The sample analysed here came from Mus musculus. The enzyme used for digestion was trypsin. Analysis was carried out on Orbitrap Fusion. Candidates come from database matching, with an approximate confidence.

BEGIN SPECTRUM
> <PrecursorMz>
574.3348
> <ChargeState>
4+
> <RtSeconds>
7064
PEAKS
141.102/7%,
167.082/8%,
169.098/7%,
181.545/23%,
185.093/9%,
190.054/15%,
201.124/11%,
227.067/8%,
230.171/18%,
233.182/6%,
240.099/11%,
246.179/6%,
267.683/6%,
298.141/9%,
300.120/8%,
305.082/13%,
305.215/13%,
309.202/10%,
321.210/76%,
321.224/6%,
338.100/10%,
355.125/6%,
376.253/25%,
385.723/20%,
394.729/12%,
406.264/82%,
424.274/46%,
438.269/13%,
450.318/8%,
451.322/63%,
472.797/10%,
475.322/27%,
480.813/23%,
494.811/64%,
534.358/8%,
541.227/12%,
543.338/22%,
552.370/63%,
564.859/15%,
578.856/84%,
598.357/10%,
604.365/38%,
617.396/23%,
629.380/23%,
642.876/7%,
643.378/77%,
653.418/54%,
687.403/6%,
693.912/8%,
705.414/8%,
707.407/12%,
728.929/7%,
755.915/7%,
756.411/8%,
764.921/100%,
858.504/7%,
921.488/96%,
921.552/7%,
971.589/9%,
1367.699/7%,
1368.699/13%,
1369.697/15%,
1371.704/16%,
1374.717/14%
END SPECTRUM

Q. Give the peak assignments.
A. 764.921: b11²⁺, 578.856: b8²⁺, 643.378: b9²⁺, 494.811: b6²⁺, 552.370: y2, 451.322: y1, 653.418: y3, 376.253: b1, 543.338: b7²⁺, 438.269: b5²⁺, 305.215: whole tag, 541.227: internal PAEQD, 707.407: b10²⁺, 298.141: internal PAE, 971.589: b6-NH3, 756.411: b11-NH3²⁺, 534.358: y2-H2O, 755.915: b11-H2O²⁺, 141.102: internal PA-CO, 169.098: internal PA, 858.504: b5-NH3, 267.683: y2-H2O²⁺

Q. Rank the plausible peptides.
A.
- (+304.21)-ALRETLPAEQDLTTK(+304.21) (confidence 0.99)

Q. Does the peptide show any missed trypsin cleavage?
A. No cut occurred after R3, so the count is 1.